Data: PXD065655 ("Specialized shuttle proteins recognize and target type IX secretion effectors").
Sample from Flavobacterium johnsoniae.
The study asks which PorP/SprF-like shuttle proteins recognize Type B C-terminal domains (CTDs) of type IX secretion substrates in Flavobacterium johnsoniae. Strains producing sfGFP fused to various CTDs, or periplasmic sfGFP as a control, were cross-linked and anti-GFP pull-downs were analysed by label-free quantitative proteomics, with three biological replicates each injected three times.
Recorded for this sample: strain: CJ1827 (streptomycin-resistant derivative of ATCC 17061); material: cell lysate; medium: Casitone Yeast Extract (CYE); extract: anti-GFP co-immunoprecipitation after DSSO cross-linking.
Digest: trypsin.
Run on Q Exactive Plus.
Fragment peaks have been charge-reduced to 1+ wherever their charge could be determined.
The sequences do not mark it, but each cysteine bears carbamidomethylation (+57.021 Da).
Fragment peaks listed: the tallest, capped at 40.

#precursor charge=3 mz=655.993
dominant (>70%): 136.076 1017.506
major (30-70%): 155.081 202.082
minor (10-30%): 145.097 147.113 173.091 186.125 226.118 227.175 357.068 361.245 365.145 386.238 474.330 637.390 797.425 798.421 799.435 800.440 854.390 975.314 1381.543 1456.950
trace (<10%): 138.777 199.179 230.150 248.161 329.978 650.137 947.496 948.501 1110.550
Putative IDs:
* ATALDYNSIGYCYILTK (prob. 75%)
* ATALDYNSIGYCYLLTK (prob. 20%)
I/L variants: identical fragment masses.
Observed mass: 1964.957 Da
Annotation, taking the likeliest candidate: 147.113 y1, 248.161 y2, 361.245 y3, 474.330 y4, 637.390 y5, 797.425 y6, 1017.506 y8, 173.091 b2, 230.150 y2-H2O, 155.081 b2-H2O, 226.118 b3-H2O, 145.097 a2, 199.179 internal IL-CO, 202.082 internal NS, 227.175 internal IL, 365.145 internal YNS, 136.076 imm(Y)